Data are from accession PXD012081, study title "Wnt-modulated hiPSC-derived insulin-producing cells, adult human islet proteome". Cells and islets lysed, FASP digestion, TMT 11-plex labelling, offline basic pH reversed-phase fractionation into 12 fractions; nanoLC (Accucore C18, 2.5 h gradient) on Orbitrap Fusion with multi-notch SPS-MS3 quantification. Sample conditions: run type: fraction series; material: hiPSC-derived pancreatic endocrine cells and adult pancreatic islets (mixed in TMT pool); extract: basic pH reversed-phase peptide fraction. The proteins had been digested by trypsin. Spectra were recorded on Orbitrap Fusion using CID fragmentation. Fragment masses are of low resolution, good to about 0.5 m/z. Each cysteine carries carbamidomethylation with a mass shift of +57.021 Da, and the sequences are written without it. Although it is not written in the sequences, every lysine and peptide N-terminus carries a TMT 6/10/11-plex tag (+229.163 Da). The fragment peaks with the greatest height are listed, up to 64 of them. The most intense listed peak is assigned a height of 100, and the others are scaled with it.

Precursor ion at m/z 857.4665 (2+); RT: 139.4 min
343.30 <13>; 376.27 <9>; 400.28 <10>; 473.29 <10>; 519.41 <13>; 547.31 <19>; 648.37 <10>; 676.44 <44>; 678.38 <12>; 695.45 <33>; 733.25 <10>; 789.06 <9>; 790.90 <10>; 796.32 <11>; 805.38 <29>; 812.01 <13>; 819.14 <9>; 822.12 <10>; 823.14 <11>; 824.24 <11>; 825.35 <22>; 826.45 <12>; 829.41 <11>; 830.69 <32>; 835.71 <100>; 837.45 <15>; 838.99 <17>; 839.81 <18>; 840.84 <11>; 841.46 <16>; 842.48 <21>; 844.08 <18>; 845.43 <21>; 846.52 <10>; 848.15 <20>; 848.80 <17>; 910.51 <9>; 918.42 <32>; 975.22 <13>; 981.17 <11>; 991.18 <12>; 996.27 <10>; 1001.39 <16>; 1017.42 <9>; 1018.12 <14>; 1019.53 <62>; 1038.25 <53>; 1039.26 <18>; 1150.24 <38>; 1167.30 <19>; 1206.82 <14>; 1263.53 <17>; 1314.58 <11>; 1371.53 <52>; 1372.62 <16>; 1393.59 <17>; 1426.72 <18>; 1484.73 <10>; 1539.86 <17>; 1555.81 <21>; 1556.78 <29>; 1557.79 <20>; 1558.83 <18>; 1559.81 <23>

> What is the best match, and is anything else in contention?
LGFEGGQTPFYIR 90%

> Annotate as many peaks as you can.
- b1, 343.30
- b2, 400.28
- a3, 519.41
- b3, 547.31
- a4, 648.37
- b4, 676.44
- y5-NH3, 678.38
- y5, 695.45
- b5, 733.25
- y6, 796.32
- b7, 918.42
- b8-H2O, 1001.39
- b8, 1019.53
- y9, 1038.25
- y9 iso1, 1039.26
- y10, 1167.30
- b10, 1263.53
- y11, 1314.58
- y12, 1371.53
- y12 iso1, 1372.62
- b11, 1426.72
- b12, 1539.86

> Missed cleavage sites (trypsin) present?
No missed cleavages.